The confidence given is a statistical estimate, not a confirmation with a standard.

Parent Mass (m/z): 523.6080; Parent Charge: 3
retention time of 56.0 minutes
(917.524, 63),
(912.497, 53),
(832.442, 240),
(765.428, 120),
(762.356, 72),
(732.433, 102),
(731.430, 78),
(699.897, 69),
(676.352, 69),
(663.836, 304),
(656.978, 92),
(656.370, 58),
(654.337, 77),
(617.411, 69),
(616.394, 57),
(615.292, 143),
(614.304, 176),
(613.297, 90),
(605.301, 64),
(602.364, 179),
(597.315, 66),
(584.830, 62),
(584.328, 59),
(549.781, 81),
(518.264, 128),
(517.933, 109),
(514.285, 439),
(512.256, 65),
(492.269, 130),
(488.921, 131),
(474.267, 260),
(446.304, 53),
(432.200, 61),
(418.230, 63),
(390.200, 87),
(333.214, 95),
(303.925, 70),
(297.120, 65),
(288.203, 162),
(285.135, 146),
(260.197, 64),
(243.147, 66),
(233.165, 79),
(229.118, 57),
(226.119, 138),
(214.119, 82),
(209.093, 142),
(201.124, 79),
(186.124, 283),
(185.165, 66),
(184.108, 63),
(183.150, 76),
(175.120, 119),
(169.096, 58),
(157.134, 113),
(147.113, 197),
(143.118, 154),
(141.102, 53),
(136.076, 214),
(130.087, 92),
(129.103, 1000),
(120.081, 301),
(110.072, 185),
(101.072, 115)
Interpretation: NKVEDAFYKGELR
Est. probability: 99%
PTMs: none
Elemental formula: C70H109N19O22
Precursor mass error: +1.7 ppm
Explained intensity: 33%
Bond coverage: 10 of 12
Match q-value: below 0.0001
Order not shown by the fragments: N1-K2, G10-E11
Peak labels:
175.120 → y1
288.203 → y2
474.267 → y4
602.364 → y5
765.428 → y6
912.497 → y7
492.269 → y8^2+
549.781 → y9^2+
614.304 → y10^2+
663.836 → y11^2+
243.147 → b2
605.301 → y10-H2O^2+
226.119 → b2-NH3
285.135 → b5-NH3^2+
517.933 → parent-NH3^3+
120.081 → Imm-F
136.076 → Imm-Y
518.264 → parent-NH3^3+ isotope

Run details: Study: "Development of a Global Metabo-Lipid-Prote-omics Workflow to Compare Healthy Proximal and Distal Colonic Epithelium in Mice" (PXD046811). The sample is from Mus musculus. The sample: genotype: wild type; health: healthy. enzyme=trypsin. Acquisition: HCD on Q Exactive HF-X.